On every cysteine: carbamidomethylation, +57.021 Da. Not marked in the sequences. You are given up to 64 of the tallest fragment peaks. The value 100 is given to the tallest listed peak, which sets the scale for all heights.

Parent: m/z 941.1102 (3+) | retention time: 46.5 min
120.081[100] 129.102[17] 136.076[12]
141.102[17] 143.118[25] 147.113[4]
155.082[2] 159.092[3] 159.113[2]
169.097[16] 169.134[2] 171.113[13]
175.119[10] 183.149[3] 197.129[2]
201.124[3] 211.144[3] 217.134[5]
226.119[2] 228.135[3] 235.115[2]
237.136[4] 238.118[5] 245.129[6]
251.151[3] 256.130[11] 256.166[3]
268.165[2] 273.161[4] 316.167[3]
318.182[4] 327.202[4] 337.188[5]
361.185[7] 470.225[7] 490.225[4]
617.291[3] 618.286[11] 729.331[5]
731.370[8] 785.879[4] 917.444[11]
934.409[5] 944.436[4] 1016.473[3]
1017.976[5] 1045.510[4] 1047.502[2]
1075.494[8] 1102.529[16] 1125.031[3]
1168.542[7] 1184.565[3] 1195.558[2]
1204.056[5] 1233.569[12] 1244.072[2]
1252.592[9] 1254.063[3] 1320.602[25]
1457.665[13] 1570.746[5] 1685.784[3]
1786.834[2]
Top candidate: no reliable match

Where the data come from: Peptides were produced with trypsin as the protease. Precursors were fragmented using HCD; instrument: Q Exactive HF.